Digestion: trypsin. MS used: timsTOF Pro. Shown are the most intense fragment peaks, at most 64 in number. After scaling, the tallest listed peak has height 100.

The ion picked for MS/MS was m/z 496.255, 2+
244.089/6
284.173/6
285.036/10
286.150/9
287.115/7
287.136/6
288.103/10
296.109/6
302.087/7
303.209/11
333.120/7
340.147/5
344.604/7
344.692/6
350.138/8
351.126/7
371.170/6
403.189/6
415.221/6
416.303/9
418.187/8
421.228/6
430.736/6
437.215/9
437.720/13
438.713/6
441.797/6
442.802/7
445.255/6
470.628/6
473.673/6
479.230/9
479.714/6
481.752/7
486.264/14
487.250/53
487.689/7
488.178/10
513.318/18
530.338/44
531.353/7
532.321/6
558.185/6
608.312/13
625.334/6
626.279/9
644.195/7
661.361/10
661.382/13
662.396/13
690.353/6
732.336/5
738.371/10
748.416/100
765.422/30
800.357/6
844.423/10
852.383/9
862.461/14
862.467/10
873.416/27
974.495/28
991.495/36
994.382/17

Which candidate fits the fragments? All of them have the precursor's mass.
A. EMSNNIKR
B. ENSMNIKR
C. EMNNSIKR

B, that is, ENSMNIKR. Ion types: b and y; matched: 4 for A, 7 for B and 3 for C.

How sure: confident, 99%
Peak labels: {"244.089": "b2", "303.209": "y2", "416.303": "y3", "487.250": "parent-H2O++", "513.318": "y4-NH3", "530.338": "y4", "661.382": "y5", "748.416": "y6", "800.357": "b7-NH3", "862.461": "y7", "991.495": "parent"}